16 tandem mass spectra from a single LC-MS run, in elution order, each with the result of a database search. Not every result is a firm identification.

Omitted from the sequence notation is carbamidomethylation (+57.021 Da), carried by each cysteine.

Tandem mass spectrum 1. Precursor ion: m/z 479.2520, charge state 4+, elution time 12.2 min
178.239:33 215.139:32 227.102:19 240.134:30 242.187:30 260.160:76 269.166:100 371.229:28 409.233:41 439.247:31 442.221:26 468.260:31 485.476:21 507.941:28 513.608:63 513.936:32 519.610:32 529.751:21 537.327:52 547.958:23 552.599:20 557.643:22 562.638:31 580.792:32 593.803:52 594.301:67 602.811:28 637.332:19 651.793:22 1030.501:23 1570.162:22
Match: IKELKPEQETT[Phospho]PRHK
Assignment confidence: fairly confident
Alternative assignments: none close
Mass error: +0.9 ppm
Explained intensity: 24%
Measured neutral mass: 1912.979 Da
Order taken from the database: I1-K2, L4-K5, P6-T11, P12-K15
What each peak is: 242.187 = b(2), 269.166 = y(4) 2+, 371.229 = b(3), 537.327 = y(4), 602.811 = y(10)-H3PO4 2+, 651.793 = y(10) 2+

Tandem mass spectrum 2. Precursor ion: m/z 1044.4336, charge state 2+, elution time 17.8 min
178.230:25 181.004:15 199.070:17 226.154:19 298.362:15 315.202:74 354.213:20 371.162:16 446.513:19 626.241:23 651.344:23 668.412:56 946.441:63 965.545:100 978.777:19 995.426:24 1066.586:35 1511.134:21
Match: TAS[Phospho]EGS[Phospho]EAETPEAPKQPAK
Assignment confidence: doubtful
Alternative assignments: T[Phospho]ASEGS[Phospho]EAETPEAPKQPAK [doubtful]; T[Phospho]AS[Phospho]EGSEAETPEAPKQPAK [doubtful]
Measured neutral mass: 2086.853 Da
What each peak is, taking the likeliest candidate: 226.154 = int PK, 315.202 = y(3), 354.213 = int PKQ, 371.162 = b(4)-H3PO4, 651.344 = int PEAPKQ, 668.412 = y(6), 965.545 = y(9), 995.426 = precursor-H3PO4 2+, 1066.586 = y(10)

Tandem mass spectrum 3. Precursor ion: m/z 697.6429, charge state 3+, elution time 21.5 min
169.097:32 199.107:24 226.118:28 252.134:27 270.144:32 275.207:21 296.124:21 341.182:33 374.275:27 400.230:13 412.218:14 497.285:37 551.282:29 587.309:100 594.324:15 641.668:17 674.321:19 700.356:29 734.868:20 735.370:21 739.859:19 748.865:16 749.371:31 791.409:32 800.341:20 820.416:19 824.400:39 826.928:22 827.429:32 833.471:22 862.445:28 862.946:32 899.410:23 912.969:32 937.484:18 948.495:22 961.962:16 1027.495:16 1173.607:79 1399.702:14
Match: ATQSQPADQELGSNS[Phospho]PPQR
Assignment confidence: tentative
Alternative assignments: ATQSQPADQELGS[Phospho]NSPPQR [doubtful]
Measured neutral mass: 2089.907 Da
What each peak is, taking the likeliest candidate: 400.230 = y(3), 497.285 = y(4), 824.400 = y(8)-H3PO4, 937.484 = y(9)-H3PO4

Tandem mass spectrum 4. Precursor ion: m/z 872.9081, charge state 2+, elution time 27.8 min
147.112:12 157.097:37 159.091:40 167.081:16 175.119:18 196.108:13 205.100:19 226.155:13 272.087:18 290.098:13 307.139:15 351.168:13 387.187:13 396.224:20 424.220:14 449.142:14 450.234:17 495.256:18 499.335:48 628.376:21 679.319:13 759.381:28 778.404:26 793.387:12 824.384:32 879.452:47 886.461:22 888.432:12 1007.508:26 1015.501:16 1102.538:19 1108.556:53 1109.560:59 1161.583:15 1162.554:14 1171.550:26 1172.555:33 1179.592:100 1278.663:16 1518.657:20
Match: TS[Phospho]PTVATQTGASVTSTR
Assignment confidence: leaning
Alternative assignments: T[Phospho]SPTVATQTGASVTSTR [doubtful]
Measured neutral mass: 1743.802 Da
What each peak is, taking the likeliest candidate: 175.119 = y(1), 449.142 = b(4)-H2O, 495.256 = y(10)-H2O 2+, 778.404 = y(8), 879.452 = y(9), 1007.508 = y(10), 1108.556 = y(11), 1109.560 = y(11) iso1, 1161.583 = y(12)-H2O, 1179.592 = y(12), 1278.663 = y(13)

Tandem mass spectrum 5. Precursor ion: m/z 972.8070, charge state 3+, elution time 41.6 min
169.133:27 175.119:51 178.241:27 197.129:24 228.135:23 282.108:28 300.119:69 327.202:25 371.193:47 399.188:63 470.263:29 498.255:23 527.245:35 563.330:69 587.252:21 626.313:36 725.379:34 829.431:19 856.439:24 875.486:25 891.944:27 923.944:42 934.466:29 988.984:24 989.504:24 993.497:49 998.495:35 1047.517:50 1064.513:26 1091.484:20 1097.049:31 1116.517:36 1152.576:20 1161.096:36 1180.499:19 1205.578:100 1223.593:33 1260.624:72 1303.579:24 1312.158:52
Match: VPSDVQVVQYQELKPDHSHS[Phospho]PYKR
Assignment confidence: leaning
Alternative assignments: VPSDVQVVQYQELKPDHS[Phospho]HSPYKR [doubtful]
Measured neutral mass: 2915.399 Da
What each peak is, taking the likeliest candidate: 169.133 = a(2), 175.119 = y(1), 197.129 = b(2), 228.135 = int VQ, 282.108 = int PSD-H2O, 300.119 = int PSD, 327.202 = int VQV, 371.193 = a(4), 399.188 = b(4), 470.263 = a(5), 498.255 = b(5), 527.245 = int PSDVQ, 563.330 = y(4), 626.313 = b(6), 725.379 = b(7), 856.439 = y(7)-H3PO4, 993.497 = y(8)-H3PO4, 1047.517 = y(17)-H3PO4 2+, 1091.484 = y(8), 1097.049 = y(18)-H3PO4 2+, 1161.096 = y(19)-H3PO4 2+, 1205.578 = y(10)-H3PO4

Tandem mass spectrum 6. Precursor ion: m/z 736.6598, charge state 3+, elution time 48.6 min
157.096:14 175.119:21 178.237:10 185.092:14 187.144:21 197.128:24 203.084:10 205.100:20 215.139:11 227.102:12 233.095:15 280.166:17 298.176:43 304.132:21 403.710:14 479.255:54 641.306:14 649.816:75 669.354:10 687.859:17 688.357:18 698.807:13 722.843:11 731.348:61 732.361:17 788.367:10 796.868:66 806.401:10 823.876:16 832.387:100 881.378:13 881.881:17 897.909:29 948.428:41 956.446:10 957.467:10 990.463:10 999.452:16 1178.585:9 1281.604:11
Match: LTTMAMYPEDHYRGS[Phospho]LSR
Assignment confidence: tentative
Alternative assignments: LTTMAMYPEDHYRGSLS[Phospho]R [tentative]
Measured neutral mass: 2206.958 Da
What each peak is, taking the likeliest candidate: 175.119 = y(1), 187.144 = a(2), 197.128 = b(2)-H2O, 203.084 = int MA, 205.100 = int TM-CO, 215.139 = b(2), 227.102 = int PE, 233.095 = int TM, 298.176 = b(3)-H2O, 304.132 = int TMA, 479.255 = y(8)-H3PO4 2+, 649.816 = y(11)-H3PO4 2+, 698.807 = y(11) 2+, 731.348 = y(12)-H3PO4 2+, 796.868 = y(13)-H3PO4 2+, 832.387 = y(14)-H3PO4 2+, 881.378 = y(14) 2+, 881.881 = y(14) 2+ iso1, 897.909 = y(15)-H3PO4 2+, 948.428 = y(16)-H3PO4 2+

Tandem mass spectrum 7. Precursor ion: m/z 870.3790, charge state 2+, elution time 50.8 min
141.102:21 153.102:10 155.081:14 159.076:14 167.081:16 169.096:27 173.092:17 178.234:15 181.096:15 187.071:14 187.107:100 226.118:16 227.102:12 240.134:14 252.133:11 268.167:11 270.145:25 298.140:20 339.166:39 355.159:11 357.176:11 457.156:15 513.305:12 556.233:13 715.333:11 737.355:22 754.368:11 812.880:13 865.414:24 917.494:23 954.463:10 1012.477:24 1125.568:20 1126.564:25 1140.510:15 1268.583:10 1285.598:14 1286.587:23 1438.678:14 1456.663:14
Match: ATLQEGHQFLCST[Phospho]PA
Assignment confidence: fairly confident
Alternative assignments: ATLQEGHQFLCS[Phospho]TPA [doubtful]
Mass error: +2.8 ppm
Explained intensity: 45%
Measured neutral mass: 1738.743 Da
Order taken from the database: A1-T2, L3-H7, S12-T13, P14-A15
What each peak is, taking the likeliest candidate: 155.081 = b(2)-H2O, 169.096 = y(2)-H2O, 173.092 = b(2), 187.107 = y(2), 268.167 = b(3)-H2O, 270.145 = y(3)-H3PO4, 357.176 = y(4)-H3PO4, 737.355 = b(7), 865.414 = b(8), 1012.477 = b(9), 1125.568 = b(10), 1126.564 = b(10) iso1, 1285.598 = b(11)

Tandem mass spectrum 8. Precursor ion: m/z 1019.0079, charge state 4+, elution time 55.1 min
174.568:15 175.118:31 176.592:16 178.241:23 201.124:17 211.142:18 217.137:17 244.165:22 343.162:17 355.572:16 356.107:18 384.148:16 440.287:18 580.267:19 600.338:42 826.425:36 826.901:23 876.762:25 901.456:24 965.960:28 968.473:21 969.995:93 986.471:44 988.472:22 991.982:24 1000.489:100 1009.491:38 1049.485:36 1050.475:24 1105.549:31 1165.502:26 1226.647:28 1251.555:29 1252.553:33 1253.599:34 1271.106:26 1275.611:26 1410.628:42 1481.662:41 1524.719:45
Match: APSHRPCLS[Phospho]PTRPTLGSSDPLIKPSSPAVCPEPATSPK
Assignment confidence: tentative
Alternative assignments: APS[Phospho]HRPCLSPTRPTLGSSDPLIKPSSPAVCPEPATSPK [tentative]
Measured neutral mass: 4072.002 Da
What each peak is, taking the likeliest candidate: 244.165 = y(2), 343.162 = int SSPA, 600.338 = y(6), 826.425 = y(8), 901.456 = b(8)-H2O, 986.471 = y(9), 988.472 = b(9)-H3PO4, 991.982 = b(18) 2+, 1000.489 = b(19)-H3PO4 2+, 1049.485 = b(19) 2+, 1105.549 = b(21)-H3PO4 2+, 1165.502 = b(10)-H2O, 1253.599 = y(12), 1524.719 = y(15)

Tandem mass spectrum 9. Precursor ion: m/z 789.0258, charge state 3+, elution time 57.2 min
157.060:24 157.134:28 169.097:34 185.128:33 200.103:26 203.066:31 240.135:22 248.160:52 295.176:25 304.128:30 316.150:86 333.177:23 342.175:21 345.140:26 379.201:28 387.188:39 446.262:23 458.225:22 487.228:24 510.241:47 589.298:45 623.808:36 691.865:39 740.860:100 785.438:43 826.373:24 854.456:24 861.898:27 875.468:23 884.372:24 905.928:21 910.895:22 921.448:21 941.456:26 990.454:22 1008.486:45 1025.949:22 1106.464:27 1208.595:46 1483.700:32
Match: SDIAAAQQSGMS[Phospho]LSNSKVMMTK
Assignment confidence: tentative
Alternative assignments: SDIAAAQQS[Phospho]GMSLSNSKVMMTK [doubtful]; SDIAAAQQSGMSLS[Phospho]NSKVMMTK [doubtful]; SDIAAAQQSGMSLSNS[Phospho]KVMMTK [doubtful]
Measured neutral mass: 2364.056 Da
What each peak is, taking the likeliest candidate: 203.066 = b(2), 248.160 = y(2), 316.150 = b(3), 342.175 = int AAAQ, 379.201 = y(3), 387.188 = b(4), 458.225 = b(5), 510.241 = y(4), 921.448 = y(8)-NH3, 1008.486 = y(9)-NH3

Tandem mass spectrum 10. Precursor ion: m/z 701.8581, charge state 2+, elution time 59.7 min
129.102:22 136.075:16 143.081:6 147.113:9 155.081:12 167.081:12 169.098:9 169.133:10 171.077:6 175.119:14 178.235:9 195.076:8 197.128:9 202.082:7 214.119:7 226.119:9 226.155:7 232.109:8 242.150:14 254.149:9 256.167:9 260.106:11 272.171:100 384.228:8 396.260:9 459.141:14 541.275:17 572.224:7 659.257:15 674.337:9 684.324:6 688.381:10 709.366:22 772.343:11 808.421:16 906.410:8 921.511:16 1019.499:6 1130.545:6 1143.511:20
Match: AALQLVVS[Phospho]PGDPR
Assignment confidence: confident
Alternative assignments: none close
Mass error: -0.1 ppm
Explained intensity: 49%
Measured neutral mass: 1401.702 Da
Order taken from the database: V6-S8, P9-D11
What each peak is: 143.081 = b(2), 155.081 = int PG, 175.119 = y(1), 242.150 = int LQ, 256.167 = b(3), 272.171 = y(2), 384.228 = b(4), 541.275 = y(5), 709.366 = y(7)-H3PO4, 808.421 = y(8)-H3PO4, 906.410 = y(8), 921.511 = y(9)-H3PO4, 1019.499 = y(9), 1130.545 = y(10)-NH3

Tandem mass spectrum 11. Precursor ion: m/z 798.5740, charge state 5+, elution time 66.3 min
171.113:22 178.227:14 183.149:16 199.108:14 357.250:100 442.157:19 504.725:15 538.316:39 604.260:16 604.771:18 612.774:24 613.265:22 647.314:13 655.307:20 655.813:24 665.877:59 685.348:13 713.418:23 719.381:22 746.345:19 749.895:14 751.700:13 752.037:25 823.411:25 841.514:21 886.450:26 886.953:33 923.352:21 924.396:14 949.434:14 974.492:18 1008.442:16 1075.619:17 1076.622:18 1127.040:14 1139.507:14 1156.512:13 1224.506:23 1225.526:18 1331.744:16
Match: TPSELHNDNFS[Phospho]LSTIAEGSHPNDDPSAPHKIQDPLK
Assignment confidence: tentative
Alternative assignments: TPSELHNDNFSLS[Phospho]TIAEGSHPNDDPSAPHKIQDPLK [doubtful]; TPSELHNDNFSLST[Phospho]IAEGSHPNDDPSAPHKIQDPLK [doubtful]; TPS[Phospho]ELHNDNFSLSTIAEGSHPNDDPSAPHKIQDPLK [doubtful]
Measured neutral mass: 3987.834 Da
What each peak is, taking the likeliest candidate: 171.113 = a(2), 199.108 = b(2), 357.250 = y(3), 442.157 = int PNDD, 504.725 = b(9) 2+, 538.316 = y(9) 2+, 612.774 = b(11)-H3PO4 2+, 647.314 = b(6)-H2O, 665.877 = y(12) 2+, 713.418 = y(6), 719.381 = int PHKIQD, 751.700 = y(21) 3+, 752.037 = y(21) 3+ iso1, 841.514 = y(7), 886.450 = y(16) 2+, 886.953 = y(16) 2+ iso1, 1008.442 = b(9), 1075.619 = y(9), 1076.622 = y(9) iso1, 1127.040 = y(21) 2+

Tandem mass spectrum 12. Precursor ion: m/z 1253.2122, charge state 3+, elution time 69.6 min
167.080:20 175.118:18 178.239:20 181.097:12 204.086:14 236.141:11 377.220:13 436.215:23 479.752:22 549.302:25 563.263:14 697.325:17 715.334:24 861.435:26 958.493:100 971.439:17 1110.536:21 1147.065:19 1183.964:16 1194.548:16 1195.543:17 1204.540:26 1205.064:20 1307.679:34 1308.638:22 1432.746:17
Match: TAEDAGVAYPSVEDSQEVCTTSFSTS[Phospho]PPSQLSSSR
Assignment confidence: doubtful
Alternative assignments: TAEDAGVAYPSVEDSQEVCTTSFS[Phospho]TSPPSQLSSSR [doubtful]; TAEDAGVAYPSVEDSQEVCTTS[Phospho]FSTSPPSQLSSSR [doubtful]
Measured neutral mass: 3756.615 Da
What each peak is, taking the likeliest candidate: 175.118 = y(1), 436.215 = y(4), 479.752 = y(9) 2+, 549.302 = y(5), 697.325 = b(8)-H2O, 715.334 = b(8), 861.435 = y(8), 958.493 = y(9)

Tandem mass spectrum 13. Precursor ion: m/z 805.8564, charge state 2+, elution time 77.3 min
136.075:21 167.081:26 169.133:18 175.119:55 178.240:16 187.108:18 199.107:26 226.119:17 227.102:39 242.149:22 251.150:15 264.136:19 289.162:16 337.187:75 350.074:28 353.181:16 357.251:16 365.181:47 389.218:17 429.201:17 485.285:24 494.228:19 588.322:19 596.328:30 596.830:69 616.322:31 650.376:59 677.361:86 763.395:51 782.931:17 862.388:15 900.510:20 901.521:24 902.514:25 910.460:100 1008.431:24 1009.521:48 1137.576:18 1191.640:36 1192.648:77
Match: SGGSSQVFFMT[Phospho]LNR
Assignment confidence: confident
Alternative assignments: none close
Mass error: +1.4 ppm
Explained intensity: 28%
Measured neutral mass: 1609.698 Da
Order taken from the database: S1-V7, F8-L12
What each peak is: 175.119 = y(1), 289.162 = y(2), 485.285 = y(4)-H3PO4, 616.322 = y(5)-H3PO4, 763.395 = y(6)-H3PO4, 910.460 = y(7)-H3PO4, 1008.431 = y(7), 1009.521 = y(8)-H3PO4, 1137.576 = y(9)-H3PO4

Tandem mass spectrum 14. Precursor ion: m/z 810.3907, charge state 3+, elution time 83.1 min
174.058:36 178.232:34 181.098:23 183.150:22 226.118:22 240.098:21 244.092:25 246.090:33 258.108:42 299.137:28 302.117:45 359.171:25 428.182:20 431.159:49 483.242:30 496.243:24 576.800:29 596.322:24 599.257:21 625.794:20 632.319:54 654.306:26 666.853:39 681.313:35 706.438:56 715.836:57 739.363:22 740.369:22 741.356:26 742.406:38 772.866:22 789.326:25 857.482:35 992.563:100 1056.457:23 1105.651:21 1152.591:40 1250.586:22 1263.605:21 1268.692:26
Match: S[Phospho]ASAEAANEIHYIPSVLIGGHGR
Assignment confidence: leaning
Alternative assignments: SAS[Phospho]AEAANEIHYIPSVLIGGHGR [doubtful]
Measured neutral mass: 2428.150 Da
What each peak is, taking the likeliest candidate: 299.137 = b(4)-H3PO4, 428.182 = b(5)-H3PO4, 483.242 = y(5), 596.322 = y(6), 992.563 = y(10), 1105.651 = y(11), 1268.692 = y(12)

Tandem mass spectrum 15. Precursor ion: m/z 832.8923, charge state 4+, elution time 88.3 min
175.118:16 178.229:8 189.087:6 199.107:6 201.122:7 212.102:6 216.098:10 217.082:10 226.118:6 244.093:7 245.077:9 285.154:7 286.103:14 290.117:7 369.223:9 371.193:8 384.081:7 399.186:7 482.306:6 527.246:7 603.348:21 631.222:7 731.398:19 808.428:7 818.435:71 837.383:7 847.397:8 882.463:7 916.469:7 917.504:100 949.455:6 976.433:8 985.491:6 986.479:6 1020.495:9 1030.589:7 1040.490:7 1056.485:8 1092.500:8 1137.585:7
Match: SES[Phospho]LQQNLLHGYAFSQDENGIVSQSEVIR
Assignment confidence: leaning
Alternative assignments: S[Phospho]ESLQQNLLHGYAFSQDENGIVSQSEVIR [doubtful]
Measured neutral mass: 3327.540 Da
What each peak is, taking the likeliest candidate: 175.118 = y(1), 189.087 = a(2), 216.098 = int SQ, 217.082 = b(2), 244.093 = int QD, 245.077 = int DE, 285.154 = int NGI, 286.103 = b(3)-H3PO4, 384.081 = b(3), 399.186 = b(4)-H3PO4, 527.246 = b(5)-H3PO4, 603.348 = y(5), 731.398 = y(6), 818.435 = y(7), 917.504 = y(8), 1030.589 = y(9)

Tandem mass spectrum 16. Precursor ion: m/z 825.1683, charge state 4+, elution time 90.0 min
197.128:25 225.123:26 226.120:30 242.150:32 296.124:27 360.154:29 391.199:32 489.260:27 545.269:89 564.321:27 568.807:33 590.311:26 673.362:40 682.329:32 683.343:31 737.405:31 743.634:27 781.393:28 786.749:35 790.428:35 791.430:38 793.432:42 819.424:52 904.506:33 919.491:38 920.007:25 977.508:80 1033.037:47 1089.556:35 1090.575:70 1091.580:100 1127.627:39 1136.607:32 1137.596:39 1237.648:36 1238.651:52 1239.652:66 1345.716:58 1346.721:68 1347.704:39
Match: AAADPFDTS[Phospho]SGSVQLIAIKPSALPVVHPASDR
Assignment confidence: doubtful
Alternative assignments: AAADPFDTSSGS[Phospho]VQLIAIKPSALPVVHPASDR [doubtful]; AAADPFDTSS[Phospho]GSVQLIAIKPSALPVVHPASDR [doubtful]; AAADPFDT[Phospho]SSGSVQLIAIKPSALPVVHPASDR [doubtful]
Measured neutral mass: 3296.644 Da
What each peak is, taking the likeliest candidate: 360.154 = y(3)-NH3, 391.199 = y(7) 2+, 489.260 = y(9) 2+, 545.269 = y(5), 673.362 = y(13) 2+, 682.329 = y(6), 737.405 = y(14) 2+, 781.393 = y(7), 977.508 = y(9), 1345.716 = y(13), 1346.721 = y(13) iso1

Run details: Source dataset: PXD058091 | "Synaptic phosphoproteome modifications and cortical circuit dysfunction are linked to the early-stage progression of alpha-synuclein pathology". The sample under study is from Mus musculus. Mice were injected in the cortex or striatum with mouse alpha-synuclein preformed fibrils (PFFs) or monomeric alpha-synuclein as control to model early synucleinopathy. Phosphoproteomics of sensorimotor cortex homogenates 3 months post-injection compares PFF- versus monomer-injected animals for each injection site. Digestion: trypsin. The instrument was Orbitrap Fusion Lumos, and the fragmentation method was HCD.